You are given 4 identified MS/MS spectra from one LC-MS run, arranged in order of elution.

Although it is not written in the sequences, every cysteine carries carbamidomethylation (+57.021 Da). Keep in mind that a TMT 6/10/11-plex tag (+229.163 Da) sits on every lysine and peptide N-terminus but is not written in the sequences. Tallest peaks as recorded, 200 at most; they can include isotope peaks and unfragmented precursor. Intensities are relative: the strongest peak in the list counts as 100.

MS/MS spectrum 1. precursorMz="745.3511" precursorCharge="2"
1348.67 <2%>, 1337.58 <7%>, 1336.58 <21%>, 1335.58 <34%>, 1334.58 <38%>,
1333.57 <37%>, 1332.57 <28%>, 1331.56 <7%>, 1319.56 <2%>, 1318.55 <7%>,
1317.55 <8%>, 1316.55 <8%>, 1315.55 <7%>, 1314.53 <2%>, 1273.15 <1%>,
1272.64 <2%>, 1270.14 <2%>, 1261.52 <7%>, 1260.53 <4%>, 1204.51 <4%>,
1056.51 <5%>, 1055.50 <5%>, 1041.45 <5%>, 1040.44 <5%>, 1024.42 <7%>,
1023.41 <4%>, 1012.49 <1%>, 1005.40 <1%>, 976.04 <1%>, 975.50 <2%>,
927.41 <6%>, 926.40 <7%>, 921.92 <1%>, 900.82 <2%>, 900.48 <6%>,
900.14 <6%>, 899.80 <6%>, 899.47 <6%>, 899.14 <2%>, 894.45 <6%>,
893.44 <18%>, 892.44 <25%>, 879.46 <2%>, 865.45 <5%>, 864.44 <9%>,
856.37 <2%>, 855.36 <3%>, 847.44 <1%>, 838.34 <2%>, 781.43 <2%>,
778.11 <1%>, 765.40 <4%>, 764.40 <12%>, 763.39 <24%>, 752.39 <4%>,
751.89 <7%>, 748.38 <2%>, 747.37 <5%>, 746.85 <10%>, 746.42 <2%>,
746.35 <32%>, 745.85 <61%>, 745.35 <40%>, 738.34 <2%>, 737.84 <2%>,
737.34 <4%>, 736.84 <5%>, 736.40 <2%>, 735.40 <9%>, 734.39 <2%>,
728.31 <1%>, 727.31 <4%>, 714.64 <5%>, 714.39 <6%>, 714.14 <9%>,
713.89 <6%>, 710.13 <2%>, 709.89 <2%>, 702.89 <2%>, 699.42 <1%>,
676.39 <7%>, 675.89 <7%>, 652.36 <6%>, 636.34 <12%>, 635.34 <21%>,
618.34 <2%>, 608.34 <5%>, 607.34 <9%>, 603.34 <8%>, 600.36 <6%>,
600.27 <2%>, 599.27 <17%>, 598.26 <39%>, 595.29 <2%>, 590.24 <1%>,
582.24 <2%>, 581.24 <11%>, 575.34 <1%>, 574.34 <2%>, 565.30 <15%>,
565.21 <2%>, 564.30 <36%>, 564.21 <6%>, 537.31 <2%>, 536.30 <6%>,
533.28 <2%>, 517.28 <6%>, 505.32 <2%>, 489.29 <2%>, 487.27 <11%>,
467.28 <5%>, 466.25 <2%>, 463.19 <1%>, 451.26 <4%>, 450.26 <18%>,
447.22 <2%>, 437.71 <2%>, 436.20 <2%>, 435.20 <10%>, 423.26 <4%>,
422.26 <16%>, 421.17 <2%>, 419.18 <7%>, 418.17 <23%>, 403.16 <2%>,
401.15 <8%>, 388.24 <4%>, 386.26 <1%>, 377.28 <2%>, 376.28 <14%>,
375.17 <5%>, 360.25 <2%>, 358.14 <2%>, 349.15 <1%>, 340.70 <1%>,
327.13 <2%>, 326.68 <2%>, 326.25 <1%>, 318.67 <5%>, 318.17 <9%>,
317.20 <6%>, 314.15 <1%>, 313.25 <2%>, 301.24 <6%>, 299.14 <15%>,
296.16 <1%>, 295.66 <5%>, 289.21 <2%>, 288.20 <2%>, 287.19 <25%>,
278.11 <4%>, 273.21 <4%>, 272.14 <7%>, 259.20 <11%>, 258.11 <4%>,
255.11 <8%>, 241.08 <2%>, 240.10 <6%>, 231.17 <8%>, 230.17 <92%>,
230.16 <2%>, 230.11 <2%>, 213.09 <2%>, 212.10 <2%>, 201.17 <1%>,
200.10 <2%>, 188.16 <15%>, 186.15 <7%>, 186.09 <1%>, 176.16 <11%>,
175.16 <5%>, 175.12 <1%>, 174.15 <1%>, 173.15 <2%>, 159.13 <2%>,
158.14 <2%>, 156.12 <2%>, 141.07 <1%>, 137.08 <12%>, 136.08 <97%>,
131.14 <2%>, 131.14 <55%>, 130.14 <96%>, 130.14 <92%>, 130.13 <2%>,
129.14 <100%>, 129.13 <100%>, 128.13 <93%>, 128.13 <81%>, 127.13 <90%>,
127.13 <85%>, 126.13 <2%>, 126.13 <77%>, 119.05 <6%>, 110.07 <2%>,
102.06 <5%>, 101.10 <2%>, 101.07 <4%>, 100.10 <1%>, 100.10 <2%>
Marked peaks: y1+ at 175.12 | y2+ at 272.14 | y3+ at 435.20 | y4+ at 598.26 | y5+ at 727.31 | y6+ at 855.36 | y7+ at 926.40 | y8+ at 1040.44 | b1+ at 287.19 | b2+ at 450.26 | b3+ at 564.30 | b4+ at 635.34 | b5+ at 763.39 | b6+ at 892.44 | b7+ at 1055.50 | y2-NH3+ at 255.11 | y3-NH3+ at 418.17 | y4-NH3+ at 581.24 | y6-NH3+ at 838.34 | y8-NH3+ at 1023.41 | a1+ at 259.20 | a2+ at 422.26 | a3+ at 536.30 | a4+ at 607.34 | a5+ at 735.40 | a6+ at 864.44 | p-NH3++ at 736.84 | p++ at 745.35 | int(NA) at 186.09 | int(AQ) at 200.10 | int(QE-CO) at 230.11 | int(QE-H2O) at 240.10 | int(QE) at 258.11 | int(YN) at 278.11 | int(YY-CO) at 299.14 | int(NAQ) at 314.15 | int(YY) at 327.13 | int(YNA) at 349.15 | int(QEY-H2O) at 403.16 | int(QEY) at 421.17 | Imm-Q at 101.07 | Imm-E at 102.06 | Imm-Y at 136.08 | intact tag at 230.17 | tag reporter at 126.13 | tag reporter at 126.13 | tag reporter at 127.13 | tag reporter at 127.13 | tag reporter at 128.13 | tag reporter at 128.13 | tag reporter at 129.13 | tag reporter at 129.14 | tag reporter at 130.13 | tag reporter at 130.14 | tag reporter at 130.14 | tag reporter at 131.14 | tag reporter at 131.14 | Imm-Y 13C at 137.08 | intact tag 13C at 231.17 | b1+ 13C at 288.20 | y3-NH3+ 13C at 419.18 | a2+ 13C at 423.26 | y3+ 13C at 436.20 | b2+ 13C at 451.26 | a3+ 13C at 537.31 | b3+ 13C at 565.30 | y4-NH3+ 13C at 582.24 | y4+ 13C at 599.27 | y4+ 13C2 at 600.27 | a4+ 13C at 608.34 | b4+ 13C at 636.34 | y5+ 13C at 728.31 | a5+ 13C at 736.40 | p-NH3++ 13C at 737.34 | p-NH3++ 13C2 at 737.84 | p-NH3++ 13C3 at 738.34 | p++ 13C at 745.85 | p++ 13C2 at 746.35 | p++ 13C3 at 746.85 | b5+ 13C at 764.40 | b5+ 13C2 at 765.40 | y6+ 13C at 856.37 | a6+ 13C at 865.45 | b6+ 13C at 893.44 | b6+ 13C2 at 894.45 | y7+ 13C at 927.41 | y8+ 13C at 1041.45 | b7+ 13C at 1056.51
Best candidate: GYNAQEYYD(-h2o)R
Confidence: 85%
Precursor neutral mass: 1488.688 Da

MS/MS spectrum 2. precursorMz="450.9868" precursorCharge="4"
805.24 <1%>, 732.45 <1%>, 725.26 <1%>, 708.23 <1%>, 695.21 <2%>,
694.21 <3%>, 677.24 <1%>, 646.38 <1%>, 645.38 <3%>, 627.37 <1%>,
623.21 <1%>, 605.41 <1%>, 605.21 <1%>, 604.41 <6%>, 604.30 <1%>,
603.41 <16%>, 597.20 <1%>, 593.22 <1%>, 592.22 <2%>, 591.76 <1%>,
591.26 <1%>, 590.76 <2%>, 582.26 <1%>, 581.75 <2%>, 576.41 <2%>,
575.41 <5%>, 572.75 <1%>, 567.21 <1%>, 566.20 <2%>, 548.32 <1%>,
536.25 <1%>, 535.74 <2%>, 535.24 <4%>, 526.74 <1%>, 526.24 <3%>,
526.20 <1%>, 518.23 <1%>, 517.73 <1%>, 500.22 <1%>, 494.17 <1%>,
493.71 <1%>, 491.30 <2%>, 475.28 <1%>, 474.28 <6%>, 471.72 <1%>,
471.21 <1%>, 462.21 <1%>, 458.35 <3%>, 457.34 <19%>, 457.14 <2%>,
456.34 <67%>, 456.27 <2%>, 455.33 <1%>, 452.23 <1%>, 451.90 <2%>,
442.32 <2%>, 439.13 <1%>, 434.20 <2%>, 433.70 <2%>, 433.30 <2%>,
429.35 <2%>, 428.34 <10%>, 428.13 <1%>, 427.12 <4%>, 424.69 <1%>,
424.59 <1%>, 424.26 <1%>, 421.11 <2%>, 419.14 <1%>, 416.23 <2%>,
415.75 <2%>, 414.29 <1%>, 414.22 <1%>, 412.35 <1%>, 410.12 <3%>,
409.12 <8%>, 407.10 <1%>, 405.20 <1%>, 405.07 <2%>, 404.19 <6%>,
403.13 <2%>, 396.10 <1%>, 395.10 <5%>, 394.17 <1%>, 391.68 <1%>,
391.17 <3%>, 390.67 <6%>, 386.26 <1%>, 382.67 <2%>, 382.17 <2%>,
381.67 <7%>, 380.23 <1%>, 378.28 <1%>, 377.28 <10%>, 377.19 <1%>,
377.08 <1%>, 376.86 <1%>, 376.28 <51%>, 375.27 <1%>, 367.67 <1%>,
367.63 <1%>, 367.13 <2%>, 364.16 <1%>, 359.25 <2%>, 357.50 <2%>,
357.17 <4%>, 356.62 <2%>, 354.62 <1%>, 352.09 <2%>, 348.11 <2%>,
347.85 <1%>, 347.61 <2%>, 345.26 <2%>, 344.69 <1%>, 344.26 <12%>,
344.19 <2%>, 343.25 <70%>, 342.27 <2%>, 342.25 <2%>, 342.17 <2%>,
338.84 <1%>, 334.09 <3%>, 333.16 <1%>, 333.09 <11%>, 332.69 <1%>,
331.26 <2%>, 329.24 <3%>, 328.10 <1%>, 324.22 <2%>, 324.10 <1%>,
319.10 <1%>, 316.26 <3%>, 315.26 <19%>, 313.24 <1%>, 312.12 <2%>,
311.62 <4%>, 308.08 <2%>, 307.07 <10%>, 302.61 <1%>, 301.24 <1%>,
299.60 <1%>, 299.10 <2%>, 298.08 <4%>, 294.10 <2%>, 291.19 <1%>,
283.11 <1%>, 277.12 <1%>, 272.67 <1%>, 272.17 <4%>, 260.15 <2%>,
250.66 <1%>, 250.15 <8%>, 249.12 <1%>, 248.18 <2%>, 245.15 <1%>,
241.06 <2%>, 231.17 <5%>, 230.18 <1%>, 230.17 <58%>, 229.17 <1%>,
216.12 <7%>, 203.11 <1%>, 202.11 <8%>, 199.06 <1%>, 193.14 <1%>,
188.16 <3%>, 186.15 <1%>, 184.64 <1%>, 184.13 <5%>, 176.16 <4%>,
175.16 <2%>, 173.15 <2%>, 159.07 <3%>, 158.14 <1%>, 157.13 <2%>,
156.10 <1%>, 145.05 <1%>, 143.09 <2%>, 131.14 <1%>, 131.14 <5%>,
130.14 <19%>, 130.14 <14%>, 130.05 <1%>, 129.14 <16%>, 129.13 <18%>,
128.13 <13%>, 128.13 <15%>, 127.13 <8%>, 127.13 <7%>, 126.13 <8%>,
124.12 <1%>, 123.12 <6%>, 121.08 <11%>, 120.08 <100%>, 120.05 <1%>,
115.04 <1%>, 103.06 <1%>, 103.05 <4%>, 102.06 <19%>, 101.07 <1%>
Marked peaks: y1+ at 376.28 | y4++ at 342.17 | y7++ at 471.21 | y9++ at 535.24 | b1+ at 343.25 | b2+ at 456.34 | b3+ at 603.41 | b4+ at 732.45 | y1-NH3+ at 359.25 | y4-H2O++ at 333.16 | y5-NH3++ at 390.67 | y6-H2O++ at 433.70 | y7-H2O++ at 462.21 | y9-H2O++ at 526.24 | y10-H2O++ at 590.76 | a1+ at 315.26 | a2+ at 428.34 | a3+ at 575.41 | int(FE-CO) at 249.12 | int(FE) at 277.12 | Imm-E at 102.06 | Imm-F at 120.08 | intact tag at 230.17 | tag reporter at 126.13 | tag reporter at 127.13 | tag reporter at 127.13 | tag reporter at 128.13 | tag reporter at 128.13 | tag reporter at 129.13 | tag reporter at 129.14 | tag reporter at 130.14 | tag reporter at 130.14 | tag reporter at 131.14 | tag reporter at 131.14 | Imm-E 13C at 103.06 | Imm-F 13C at 121.08 | intact tag 13C at 231.17 | a1+ 13C at 316.26 | b1+ 13C at 344.26 | b1+ 13C2 at 345.26 | y5-NH3++ 13C at 391.17 | y5-NH3++ 13C2 at 391.68 | a2+ 13C at 429.35 | y6-H2O++ 13C at 434.20 | b2+ 13C at 457.34 | b2+ 13C2 at 458.35 | y7++ 13C at 471.72 | y9-H2O++ 13C at 526.74 | y9++ 13C at 535.74 | y9++ 13C2 at 536.25 | a3+ 13C at 576.41 | y10-H2O++ 13C at 591.26 | b3+ 13C at 604.41 | b3+ 13C2 at 605.41
Best candidate: LLFEGAGSNPGDK and a calcium ion in place of two protons (+37.947 Da), position not fixed by the fragments
Confidence: 90%
Precursor neutral mass: 1799.918 Da

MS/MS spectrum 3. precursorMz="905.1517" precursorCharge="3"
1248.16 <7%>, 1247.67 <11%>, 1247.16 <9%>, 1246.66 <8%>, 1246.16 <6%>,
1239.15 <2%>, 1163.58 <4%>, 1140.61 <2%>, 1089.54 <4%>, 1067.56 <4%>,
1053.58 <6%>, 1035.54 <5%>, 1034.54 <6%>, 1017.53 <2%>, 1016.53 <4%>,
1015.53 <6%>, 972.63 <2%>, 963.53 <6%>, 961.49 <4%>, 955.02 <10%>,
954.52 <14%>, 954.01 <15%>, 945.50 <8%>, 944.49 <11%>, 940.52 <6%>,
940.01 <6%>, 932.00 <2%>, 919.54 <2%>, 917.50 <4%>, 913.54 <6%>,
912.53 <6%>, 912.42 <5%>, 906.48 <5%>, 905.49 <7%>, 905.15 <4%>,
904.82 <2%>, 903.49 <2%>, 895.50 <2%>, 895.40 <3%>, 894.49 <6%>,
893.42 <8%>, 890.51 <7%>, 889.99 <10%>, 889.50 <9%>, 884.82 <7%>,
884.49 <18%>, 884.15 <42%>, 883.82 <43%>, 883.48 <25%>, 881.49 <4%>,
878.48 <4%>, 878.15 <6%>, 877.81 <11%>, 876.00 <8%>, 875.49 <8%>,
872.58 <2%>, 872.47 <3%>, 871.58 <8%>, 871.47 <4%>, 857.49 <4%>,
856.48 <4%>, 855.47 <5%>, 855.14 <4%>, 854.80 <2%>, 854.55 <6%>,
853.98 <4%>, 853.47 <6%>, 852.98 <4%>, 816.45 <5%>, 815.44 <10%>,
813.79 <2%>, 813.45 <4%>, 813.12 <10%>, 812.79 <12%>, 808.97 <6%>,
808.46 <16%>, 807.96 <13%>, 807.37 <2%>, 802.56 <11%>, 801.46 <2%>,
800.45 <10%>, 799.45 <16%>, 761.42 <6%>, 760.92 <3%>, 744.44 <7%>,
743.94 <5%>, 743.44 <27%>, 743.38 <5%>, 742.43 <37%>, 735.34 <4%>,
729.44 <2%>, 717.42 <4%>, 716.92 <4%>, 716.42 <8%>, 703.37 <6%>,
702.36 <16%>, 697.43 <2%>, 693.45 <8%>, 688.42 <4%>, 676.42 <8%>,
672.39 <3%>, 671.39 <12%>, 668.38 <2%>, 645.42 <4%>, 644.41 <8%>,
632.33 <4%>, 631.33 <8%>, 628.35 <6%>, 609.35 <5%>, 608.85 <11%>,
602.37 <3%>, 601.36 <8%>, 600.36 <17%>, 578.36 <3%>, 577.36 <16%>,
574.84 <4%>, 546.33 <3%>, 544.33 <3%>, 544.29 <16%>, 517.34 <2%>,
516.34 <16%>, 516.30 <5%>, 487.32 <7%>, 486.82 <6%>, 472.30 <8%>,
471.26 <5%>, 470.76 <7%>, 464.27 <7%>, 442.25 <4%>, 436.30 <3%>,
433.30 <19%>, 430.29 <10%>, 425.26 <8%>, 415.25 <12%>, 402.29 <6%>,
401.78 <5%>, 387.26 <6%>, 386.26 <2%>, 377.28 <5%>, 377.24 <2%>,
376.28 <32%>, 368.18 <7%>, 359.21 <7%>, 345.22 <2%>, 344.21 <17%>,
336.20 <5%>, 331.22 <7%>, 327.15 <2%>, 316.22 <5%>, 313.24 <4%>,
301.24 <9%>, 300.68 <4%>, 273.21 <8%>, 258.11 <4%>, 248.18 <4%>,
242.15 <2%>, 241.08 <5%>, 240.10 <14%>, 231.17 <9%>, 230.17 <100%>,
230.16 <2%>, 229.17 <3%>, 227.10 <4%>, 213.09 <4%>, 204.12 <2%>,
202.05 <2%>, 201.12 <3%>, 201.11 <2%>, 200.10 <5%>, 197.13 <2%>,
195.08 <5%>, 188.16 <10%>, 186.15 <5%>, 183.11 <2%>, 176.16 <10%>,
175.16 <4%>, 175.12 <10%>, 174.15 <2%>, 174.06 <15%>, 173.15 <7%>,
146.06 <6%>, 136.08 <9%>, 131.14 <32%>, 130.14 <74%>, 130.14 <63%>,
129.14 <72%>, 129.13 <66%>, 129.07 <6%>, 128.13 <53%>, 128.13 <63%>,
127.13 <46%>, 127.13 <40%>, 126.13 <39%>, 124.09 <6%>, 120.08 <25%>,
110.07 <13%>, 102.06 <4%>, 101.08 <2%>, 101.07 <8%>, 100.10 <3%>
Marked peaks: y1+ at 376.28 | y2+ at 433.30 | b1+ at 344.21 | b2+ at 415.25 | b3+ at 544.29 | b4+ at 631.33 | b5+ at 702.36 | b6+ at 815.44 | b7+ at 944.49 | b8+ at 1015.53 | b11++ at 807.96 | b12++ at 889.50 | b13++ at 954.01 | y3-CH4SO+ at 516.34 | y5-CH4SO+ at 742.43 | y6-CH4SO+ at 871.47 | y7-CH4SO+ at 1034.54 | y8-CH4SO+ at 1163.58 | y16-H2O++ at 1140.61 | b11-NH3++ at 799.45 | a1+ at 316.22 | a2+ at 387.26 | a3+ at 516.30 | p-CH4SO+++ at 883.48 | p+++ at 904.82 | Imm-E at 102.06 | Imm-Y at 136.08 | intact tag at 230.17 | tag reporter at 126.13 | tag reporter at 127.13 | tag reporter at 127.13 | tag reporter at 128.13 | tag reporter at 128.13 | tag reporter at 129.13 | tag reporter at 129.14 | tag reporter at 130.14 | tag reporter at 130.14 | tag reporter at 131.14 | intact tag 13C at 231.17 | b1+ 13C at 345.22 | y1+ 13C at 377.28 | y3-CH4SO+ 13C at 517.34 | b4+ 13C at 632.33 | b5+ 13C at 703.37 | y5-CH4SO+ 13C at 743.44 | y5-CH4SO+ 13C2 at 744.44 | b11++ 13C at 808.46 | b11++ 13C2 at 808.97 | b6+ 13C at 816.45 | y6-CH4SO+ 13C at 872.47 | p-CH4SO+++ 13C at 883.82 | p-CH4SO+++ 13C2 at 884.15 | p-CH4SO+++ 13C3 at 884.49 | b12++ 13C at 889.99 | p+++ 13C at 905.15 | p+++ 13C2 at 905.49 | b7+ 13C at 945.50 | b13++ 13C at 954.52 | b13++ 13C2 at 955.02 | b8+ 13C at 1016.53 | b8+ 13C2 at 1017.53 | y7-CH4SO+ 13C at 1035.54
Best candidate: NAESAIEALKEYEPEM(ox)GK selected as M+1
Confidence: 90%
Lower-ranked matches: NAESAIEALKEYEP(ox)EMGK selected as M+1, probability 10%
The doubt is over which residue is modified.
Precursor neutral mass: 2712.433 Da (M+1 peak)

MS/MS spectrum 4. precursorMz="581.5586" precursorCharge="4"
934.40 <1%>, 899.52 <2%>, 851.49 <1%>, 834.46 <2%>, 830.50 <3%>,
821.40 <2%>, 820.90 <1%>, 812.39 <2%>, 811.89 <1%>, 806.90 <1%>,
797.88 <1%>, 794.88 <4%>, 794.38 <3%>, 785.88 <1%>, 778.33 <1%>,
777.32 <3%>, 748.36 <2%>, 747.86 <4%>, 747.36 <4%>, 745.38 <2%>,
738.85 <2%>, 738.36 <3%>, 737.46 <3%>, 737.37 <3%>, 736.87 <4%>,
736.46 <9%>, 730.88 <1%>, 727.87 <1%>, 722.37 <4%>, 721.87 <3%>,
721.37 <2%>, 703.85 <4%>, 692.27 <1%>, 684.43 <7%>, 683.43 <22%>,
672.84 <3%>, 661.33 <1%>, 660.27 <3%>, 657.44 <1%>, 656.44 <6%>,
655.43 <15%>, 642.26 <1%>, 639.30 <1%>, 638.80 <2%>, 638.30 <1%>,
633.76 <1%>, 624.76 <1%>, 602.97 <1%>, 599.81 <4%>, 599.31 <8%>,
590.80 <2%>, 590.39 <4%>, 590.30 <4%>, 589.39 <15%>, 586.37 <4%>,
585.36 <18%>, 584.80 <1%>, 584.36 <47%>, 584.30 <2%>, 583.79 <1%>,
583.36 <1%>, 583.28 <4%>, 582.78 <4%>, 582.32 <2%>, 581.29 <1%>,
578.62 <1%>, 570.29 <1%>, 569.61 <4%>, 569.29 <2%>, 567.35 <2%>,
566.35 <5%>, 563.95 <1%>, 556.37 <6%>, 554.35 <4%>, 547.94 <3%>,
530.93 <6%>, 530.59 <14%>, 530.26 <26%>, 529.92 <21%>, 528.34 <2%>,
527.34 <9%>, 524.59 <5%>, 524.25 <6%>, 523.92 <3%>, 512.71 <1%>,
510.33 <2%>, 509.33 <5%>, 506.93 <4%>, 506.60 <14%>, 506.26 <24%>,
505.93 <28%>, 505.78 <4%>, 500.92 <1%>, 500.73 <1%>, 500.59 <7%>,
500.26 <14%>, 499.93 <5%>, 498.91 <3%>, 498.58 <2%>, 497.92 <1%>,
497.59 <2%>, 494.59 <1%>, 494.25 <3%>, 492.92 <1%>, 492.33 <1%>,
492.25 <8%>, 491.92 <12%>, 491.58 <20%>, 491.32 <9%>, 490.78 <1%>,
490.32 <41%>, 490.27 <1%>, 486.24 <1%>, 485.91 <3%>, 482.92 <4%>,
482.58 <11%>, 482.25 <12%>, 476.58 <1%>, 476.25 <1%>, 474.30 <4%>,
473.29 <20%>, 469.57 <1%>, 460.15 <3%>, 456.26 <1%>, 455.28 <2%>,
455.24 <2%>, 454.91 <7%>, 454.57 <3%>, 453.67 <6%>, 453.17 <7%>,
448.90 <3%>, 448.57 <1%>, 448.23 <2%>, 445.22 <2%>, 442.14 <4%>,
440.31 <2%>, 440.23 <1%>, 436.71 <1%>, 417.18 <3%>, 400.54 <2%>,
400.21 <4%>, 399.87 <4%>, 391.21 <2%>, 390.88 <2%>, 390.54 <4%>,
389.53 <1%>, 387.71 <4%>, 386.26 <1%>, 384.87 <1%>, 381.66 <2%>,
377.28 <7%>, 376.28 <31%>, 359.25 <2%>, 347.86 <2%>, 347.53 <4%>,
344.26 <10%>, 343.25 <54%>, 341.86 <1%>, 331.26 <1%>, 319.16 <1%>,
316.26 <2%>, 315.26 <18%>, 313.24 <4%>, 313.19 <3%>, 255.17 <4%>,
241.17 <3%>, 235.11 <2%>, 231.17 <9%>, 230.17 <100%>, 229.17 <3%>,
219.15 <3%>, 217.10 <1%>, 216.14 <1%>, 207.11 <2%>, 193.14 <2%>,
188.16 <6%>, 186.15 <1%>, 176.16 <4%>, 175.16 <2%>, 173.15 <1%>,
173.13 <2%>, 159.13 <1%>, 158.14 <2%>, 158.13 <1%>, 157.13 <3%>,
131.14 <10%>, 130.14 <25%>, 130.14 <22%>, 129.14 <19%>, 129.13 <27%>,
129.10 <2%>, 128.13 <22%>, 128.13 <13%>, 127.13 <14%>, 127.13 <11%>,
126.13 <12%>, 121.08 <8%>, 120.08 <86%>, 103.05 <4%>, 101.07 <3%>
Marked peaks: y1+ at 376.28 | y2+ at 490.32 | y3+ at 589.39 | y4+ at 736.46 | y5+ at 851.49 | y9++ at 703.85 | y10++ at 747.36 | y11++ at 820.90 | b1+ at 343.25 | b2+ at 440.31 | b3+ at 527.34 | b4+ at 584.36 | b5+ at 683.43 | b6+ at 830.50 | y1-NH3+ at 359.25 | y2-NH3+ at 473.29 | y5-NH3+ at 834.46 | y8-H2O++ at 638.30 | y10-H2O++ at 738.36 | y11-H2O++ at 811.89 | y11-NH3++ at 812.39 | b3-H2O+ at 509.33 | b4-H2O+ at 566.35 | b7-H2O+ at 899.52 | a1+ at 315.26 | a4+ at 556.37 | a5+ at 655.43 | int(FS-CO) at 207.11 | int(FS-H2O) at 217.10 | int(FS) at 235.11 | Imm-Q at 101.07 | Imm-F at 120.08 | intact tag at 230.17 | tag reporter at 126.13 | tag reporter at 127.13 | tag reporter at 127.13 | tag reporter at 128.13 | tag reporter at 128.13 | tag reporter at 129.13 | tag reporter at 129.14 | tag reporter at 130.14 | tag reporter at 130.14 | tag reporter at 131.14 | Imm-F 13C at 121.08 | intact tag 13C at 231.17 | a1+ 13C at 316.26 | b1+ 13C at 344.26 | y1+ 13C at 377.28 | y2-NH3+ 13C at 474.30 | y2+ 13C at 491.32 | b3-H2O+ 13C at 510.33 | b3+ 13C at 528.34 | b4-H2O+ 13C at 567.35 | b4+ 13C at 585.36 | b4+ 13C2 at 586.37 | y3+ 13C at 590.39 | a5+ 13C at 656.44 | a5+ 13C2 at 657.44 | b5+ 13C at 684.43 | y4+ 13C at 737.46 | y10-H2O++ 13C at 738.85 | y10++ 13C at 747.86 | y10++ 13C2 at 748.36 | y11++ 13C at 821.40
Best candidate: LPSGVFSLEFQDFVNK and a calcium ion in place of two protons (+37.947 Da), position not fixed by the fragments
Confidence: 90%
Precursor neutral mass: 2322.205 Da

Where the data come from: The material is from Mus musculus. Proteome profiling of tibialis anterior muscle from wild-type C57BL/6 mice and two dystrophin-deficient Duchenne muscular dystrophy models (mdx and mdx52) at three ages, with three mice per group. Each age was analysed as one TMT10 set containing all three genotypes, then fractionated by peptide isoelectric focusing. The sample: strain: C57BL/6 background; material: tibialis anterior muscle; health: mixed: healthy and Duchenne muscular dystrophy models; multiplexed genotypes: wild type, mdx, mdx52 (3 mice each); fraction: IEF fraction 42. The protease used was trypsin. Acquisition: HCD on Q Exactive.